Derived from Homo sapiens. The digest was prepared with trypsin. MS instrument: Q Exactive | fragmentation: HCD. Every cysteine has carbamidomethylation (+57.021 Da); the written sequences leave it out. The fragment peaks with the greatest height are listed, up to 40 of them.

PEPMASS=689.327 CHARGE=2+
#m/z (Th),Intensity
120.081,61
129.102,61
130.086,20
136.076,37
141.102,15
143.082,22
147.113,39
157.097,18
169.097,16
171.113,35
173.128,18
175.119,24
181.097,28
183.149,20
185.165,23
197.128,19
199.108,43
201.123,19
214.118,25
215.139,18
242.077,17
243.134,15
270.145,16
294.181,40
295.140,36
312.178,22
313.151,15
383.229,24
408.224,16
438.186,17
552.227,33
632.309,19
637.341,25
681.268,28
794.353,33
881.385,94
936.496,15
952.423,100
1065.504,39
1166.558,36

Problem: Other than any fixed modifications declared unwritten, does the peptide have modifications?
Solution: Reportable modification: yes; carbamylation on the N-terminus.

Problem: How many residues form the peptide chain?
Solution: The peptide is 12 residues long.

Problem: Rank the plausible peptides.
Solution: (carb)-APTLASLENCMK, highly likely, 85%

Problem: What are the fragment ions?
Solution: 129.102 = y1-H2O, 130.086 = y1-NH3, 147.113 = y1, 171.113 = internal PT-CO, 173.128 = internal SL-CO, 181.097 = internal PT-H2O, 197.128 = internal TL-H2O, 199.108 = internal PT, 201.123 = internal SL, 215.139 = internal TL, 243.134 = internal LE, 295.140 = b3-H2O, 313.151 = b3, 383.229 = internal PTLA, 408.224 = b4-H2O, 438.186 = y3, 552.227 = y4, 632.309 = y11++, 681.268 = y5, 794.353 = y6, 881.385 = y7, 952.423 = y8, 1065.504 = y9, 1166.558 = y10

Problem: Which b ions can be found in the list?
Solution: b3.

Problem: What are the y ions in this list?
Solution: y1, y3, y4, y5, y6, y7, y8, y9, y10 and y11.

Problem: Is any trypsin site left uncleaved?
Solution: No, none.